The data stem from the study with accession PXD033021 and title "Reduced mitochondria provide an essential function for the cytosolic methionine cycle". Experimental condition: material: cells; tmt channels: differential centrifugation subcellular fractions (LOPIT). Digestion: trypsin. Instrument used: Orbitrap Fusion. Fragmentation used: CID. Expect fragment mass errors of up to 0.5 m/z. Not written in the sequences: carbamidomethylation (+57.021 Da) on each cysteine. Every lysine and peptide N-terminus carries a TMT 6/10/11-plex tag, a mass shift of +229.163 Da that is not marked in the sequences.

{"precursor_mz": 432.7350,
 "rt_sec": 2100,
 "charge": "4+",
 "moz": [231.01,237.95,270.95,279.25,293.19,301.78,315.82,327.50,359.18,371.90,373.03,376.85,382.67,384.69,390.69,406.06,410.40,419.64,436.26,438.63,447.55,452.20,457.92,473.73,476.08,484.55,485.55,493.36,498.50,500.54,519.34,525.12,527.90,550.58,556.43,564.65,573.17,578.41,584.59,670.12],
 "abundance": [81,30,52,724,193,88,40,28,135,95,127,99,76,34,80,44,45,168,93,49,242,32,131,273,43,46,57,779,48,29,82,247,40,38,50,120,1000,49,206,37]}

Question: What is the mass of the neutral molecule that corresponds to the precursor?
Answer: Taking the proton mass 1.00728 off the m/z and then multiplying by 4 gives 1726.911 Da.

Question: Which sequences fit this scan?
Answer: CGHCNQLRPK (0.95)

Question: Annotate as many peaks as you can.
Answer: 373.03 -> b4(2+) | 419.64 -> a2 or b8(3+) | 436.26 -> y5(2+) | 447.55 -> b2 | 473.73 -> y2 | 550.58 -> b7(2+) | 573.17 -> y7(2+) | 584.59 -> b3 | 670.12 -> y9(2+)

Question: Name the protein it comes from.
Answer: Ubiquitin-60S ribosomal protein L40 (PAPYR_2168, A0ABQ8UVH7), residues 115 to 124.

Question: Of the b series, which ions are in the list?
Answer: b2, b3, b4 and b7.

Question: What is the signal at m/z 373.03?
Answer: Ion: b4(2+). m/z: 373.03. Corresponds to the first 4 residues (CGHC), charge 2+.